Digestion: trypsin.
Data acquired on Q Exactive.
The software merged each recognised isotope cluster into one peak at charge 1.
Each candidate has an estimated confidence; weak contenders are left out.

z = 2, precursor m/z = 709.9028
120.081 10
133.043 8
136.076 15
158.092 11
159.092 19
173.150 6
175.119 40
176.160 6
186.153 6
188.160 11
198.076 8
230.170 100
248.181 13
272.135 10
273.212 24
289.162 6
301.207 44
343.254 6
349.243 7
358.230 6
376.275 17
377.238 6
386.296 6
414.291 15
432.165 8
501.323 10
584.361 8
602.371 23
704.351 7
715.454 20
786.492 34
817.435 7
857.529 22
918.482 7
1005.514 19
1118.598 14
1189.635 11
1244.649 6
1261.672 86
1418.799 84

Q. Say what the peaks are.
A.
* 175.119 = y1 +R
* 289.162 = y2 +N
* 704.351 = y6
* 817.435 = y7 +I
* 918.482 = y8 +T
* 1005.514 = y9 +S
* 1118.598 = y10 +L
* 301.207 = b1 +[TMT6plex]-A
* 414.291 = b2 +L
* 501.323 = b3 +S
* 602.371 = b4 +T
* 715.454 = b5 +I
* 786.492 = b6 +A
* 857.529 = b7 +A
* 158.092 = y1-NH3
* 272.135 = y2-NH3
* 432.165 = y3-NH3
* 584.361 = b4-H2O
* 273.212 = a1
* 386.296 = a2
* 1418.799 = prec
* 133.043 = imm. C(cam)
* 230.170 = tag ion

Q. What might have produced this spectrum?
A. [TMT6plex]-ALSTIAALC[Carbamidomethyl]NR
How sure: firm, 99%

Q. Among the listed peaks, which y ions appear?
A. y1, y2, y6, y7, y8, y9 and y10.

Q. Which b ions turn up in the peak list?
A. b1, b2, b3, b4, b5, b6 and b7.

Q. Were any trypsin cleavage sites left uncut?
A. No, none.

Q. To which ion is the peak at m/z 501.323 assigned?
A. The signal at m/z 501.323 is annotated b3: the first 3 residues (ALS), charge 1+.